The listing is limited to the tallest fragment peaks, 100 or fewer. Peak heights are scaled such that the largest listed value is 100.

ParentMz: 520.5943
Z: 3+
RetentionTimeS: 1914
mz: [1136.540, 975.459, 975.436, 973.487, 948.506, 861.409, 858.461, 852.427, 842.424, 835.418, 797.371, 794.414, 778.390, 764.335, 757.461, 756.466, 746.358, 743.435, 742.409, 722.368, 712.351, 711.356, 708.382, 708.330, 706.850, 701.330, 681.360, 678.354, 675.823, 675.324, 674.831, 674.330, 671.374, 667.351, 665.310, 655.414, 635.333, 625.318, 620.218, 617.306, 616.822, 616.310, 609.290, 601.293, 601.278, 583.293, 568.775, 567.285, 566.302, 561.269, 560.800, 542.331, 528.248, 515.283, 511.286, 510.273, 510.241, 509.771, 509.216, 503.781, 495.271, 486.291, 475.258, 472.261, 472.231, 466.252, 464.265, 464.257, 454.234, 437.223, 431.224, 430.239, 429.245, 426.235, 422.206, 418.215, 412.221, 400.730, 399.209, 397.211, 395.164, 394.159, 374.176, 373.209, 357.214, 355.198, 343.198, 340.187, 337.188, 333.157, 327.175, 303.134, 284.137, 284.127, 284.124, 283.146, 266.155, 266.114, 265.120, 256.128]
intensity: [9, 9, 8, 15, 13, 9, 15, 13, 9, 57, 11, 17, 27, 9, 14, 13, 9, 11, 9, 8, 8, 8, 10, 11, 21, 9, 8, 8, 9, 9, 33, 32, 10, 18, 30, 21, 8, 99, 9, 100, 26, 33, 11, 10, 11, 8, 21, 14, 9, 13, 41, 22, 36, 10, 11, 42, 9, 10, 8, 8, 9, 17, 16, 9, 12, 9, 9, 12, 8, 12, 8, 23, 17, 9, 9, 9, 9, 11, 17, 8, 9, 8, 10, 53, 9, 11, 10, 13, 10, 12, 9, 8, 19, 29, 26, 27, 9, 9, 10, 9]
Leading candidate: FYETALGLHESHR
Reliability: near certain, 99%
Also possible: none
Molecular formula: C70H102N20O21; Error: +5.3 ppm; Share of listed intensity explained: 30%; Bond coverage: 10 of 12; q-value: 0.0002; Observed mass: 1558.761 Da
Explained peaks: 625.32 -> y11^2+, 835.42 -> y7, 510.27 -> y9^2+, 560.80 -> y10^2+, 528.25 -> y4, 616.31 -> y11-H2O^2+, 665.31 -> y5, 778.39 -> y6, 283.15 -> a2, 706.85 -> y12^2+, 399.21 -> y3, 948.51 -> y8, 333.16 -> y5^2+, 343.20 -> internal TALG, 418.22 -> y7^2+, 510.24 -> y4-H2O, 394.16 -> internal YET

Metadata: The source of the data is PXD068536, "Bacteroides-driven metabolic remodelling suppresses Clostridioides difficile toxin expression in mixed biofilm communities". The sample is from Phocaeicola dorei CL02T00C15. Experimental condition: strain: CL02T00C15; medium: SAB+ broth. The protease here was trypsin. The instrument was timsTOF Pro.